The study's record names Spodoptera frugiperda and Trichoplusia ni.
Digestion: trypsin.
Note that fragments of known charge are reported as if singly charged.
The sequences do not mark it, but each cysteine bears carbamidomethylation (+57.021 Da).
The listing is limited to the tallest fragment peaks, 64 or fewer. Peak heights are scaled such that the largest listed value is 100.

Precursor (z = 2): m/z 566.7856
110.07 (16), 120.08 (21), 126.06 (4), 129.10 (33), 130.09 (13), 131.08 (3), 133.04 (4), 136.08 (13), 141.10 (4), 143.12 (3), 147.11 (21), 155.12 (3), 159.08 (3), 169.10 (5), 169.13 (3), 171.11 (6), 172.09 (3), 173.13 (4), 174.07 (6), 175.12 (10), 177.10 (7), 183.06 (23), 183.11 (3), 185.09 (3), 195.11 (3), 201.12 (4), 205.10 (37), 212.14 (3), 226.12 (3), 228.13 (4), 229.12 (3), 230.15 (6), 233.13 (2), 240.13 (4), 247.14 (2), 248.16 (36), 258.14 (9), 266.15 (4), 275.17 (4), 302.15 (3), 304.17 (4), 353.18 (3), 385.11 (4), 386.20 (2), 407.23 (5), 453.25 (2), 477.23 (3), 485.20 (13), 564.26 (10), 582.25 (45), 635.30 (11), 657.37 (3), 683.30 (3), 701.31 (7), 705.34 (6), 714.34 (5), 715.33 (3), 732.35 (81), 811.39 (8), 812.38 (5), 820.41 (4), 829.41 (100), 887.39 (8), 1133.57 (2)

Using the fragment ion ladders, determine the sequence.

The precursor m/z of 566.7856 at charge 2+ translates to a neutral mass of 1131.557 Da.

y ladder, read from the C-terminal end, beginning with water plus a proton (19.018):
y1 147.11: +128.09 = K
y2 248.16: +101.05 = T
y4 477.23: +229.07 = possibly D + N (order not shown)
y5 564.26: +87.03 = S
y6 635.30: +71.04 = A
y7 732.35: +97.05 = P
y8 829.41: +97.06 = P
Taking the last y ion from MH+ leaves 303.15 = possibly F + R, or M(+15.99) + R (order not shown)

b ladder (N-terminus first), start = proton (1.007):
b2 205.10: +204.09 = possibly F + G (order not shown)
b3 304.17: +99.07 = V

These steps get as far as <gap 204.09>VPPAS<gap 229.07>TK, leaving the gaps open.

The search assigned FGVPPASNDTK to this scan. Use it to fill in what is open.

204.09 = FG (calculated 204.090)
229.07 = ND (calculated 229.070)
Its calculated mass is 1131.556 Da, and the precursor gives 1131.557.

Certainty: almost certain, 99%
Labelled peaks: 147.11 (y1); 248.16 (y2); 477.23 (y4); 564.26 (y5); 635.30 (y6); 732.35 (y7); 829.41 (y8); 205.10 (b2); 304.17 (b3); 129.10 (y1-18); 130.09 (y1-17); 230.15 (y2-18); 714.34 (y7-18); 715.33 (y7-17); 811.39 (y8-18); 812.38 (y8-17); 177.10 (a2); 131.08 (AS-28 internal); 141.10 (PA-28 internal); 159.08 (AS internal); 169.10 (PA internal); 195.11 (PP internal); 266.15 (PPA internal); 353.18 (PPAS internal); 485.20 (PASND internal); 582.25 (PPASND internal); 120.08 (immonium F)